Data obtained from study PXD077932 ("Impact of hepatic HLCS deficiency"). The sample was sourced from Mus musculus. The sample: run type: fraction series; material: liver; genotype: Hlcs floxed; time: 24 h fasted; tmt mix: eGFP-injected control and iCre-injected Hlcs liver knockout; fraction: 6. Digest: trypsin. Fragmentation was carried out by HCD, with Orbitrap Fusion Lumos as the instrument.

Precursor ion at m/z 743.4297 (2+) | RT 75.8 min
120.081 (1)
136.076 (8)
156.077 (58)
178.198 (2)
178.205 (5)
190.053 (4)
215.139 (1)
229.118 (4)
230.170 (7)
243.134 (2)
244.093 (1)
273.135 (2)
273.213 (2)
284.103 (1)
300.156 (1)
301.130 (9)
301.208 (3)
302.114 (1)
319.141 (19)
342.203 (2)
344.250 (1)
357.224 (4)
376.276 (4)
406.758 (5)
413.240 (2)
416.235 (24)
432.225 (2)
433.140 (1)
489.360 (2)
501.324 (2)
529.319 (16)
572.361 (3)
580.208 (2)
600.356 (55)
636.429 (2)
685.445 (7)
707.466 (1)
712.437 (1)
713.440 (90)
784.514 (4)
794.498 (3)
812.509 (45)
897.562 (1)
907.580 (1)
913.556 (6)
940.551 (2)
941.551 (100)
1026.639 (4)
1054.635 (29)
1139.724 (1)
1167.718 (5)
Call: [TMT6plex]-ADIALVELLYH
Reliability: 0.99
Modifications: a TMT 6/10/11-plex tag on the N-terminus | Error: +0.5 ppm | Explained intensity: 92% | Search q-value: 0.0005 | Species: Mus musculus | Neutral mass: 1484.845 Da | Order taken from the database: none
Fragment assignments:
Y immonium: 136.08
y1: 156.08
int. EL-CO: 215.14
int. DI: 229.12
tag ion: 230.17
int. EL: 243.13
a1: 273.21
int. DIA: 300.16
y2-H2O: 301.13
b1: 301.21
y2: 319.14
int. LVE: 342.20
int. DIAL: 413.24
b2: 416.24
y3: 432.23
a3: 501.32
b3: 529.32
a4: 572.36
b4: 600.36
a5: 685.45
b5: 713.44
a6: 784.51
b6-H2O: 794.50
b6: 812.51
a7: 913.56
b7: 941.55
a8: 1026.64
b8: 1054.64
a9: 1139.72
b9: 1167.72